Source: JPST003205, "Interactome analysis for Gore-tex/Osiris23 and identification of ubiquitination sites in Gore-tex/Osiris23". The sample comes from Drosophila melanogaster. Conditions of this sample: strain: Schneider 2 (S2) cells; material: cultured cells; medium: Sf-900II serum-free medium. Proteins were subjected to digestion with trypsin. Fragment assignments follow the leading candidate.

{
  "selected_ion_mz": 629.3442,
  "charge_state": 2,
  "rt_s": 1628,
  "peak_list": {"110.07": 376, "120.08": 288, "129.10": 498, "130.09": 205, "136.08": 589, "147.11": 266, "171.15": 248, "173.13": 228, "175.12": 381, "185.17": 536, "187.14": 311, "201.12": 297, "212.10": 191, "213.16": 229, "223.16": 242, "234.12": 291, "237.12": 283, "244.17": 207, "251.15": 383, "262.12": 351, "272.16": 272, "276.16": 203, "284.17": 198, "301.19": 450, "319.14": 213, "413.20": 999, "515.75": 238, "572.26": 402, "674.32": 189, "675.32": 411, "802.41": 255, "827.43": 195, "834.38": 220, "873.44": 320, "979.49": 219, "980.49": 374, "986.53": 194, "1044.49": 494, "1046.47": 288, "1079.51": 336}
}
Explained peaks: 147.11 = y1 +K, 802.41 = y8, 873.44 = y9 +A, 986.53 = y10 +L, 272.16 = b3 +SAI, 129.10 = y1-18, 130.09 = y1-17, 201.12 = y2-17, 244.17 = a3
Best candidate: SAILAAAEQNAAK
Conf.: fairly high, 90%
Other contenders: none
Elemental formula: C53H92N16O19
Calculated mass: 1256.6725 Da
Intensity explained: 20%
Bonds covered: 4 of 12
Precursor neutral mass: 1256.674 Da
Residues the ladder does not order: S1-I3, A6-A12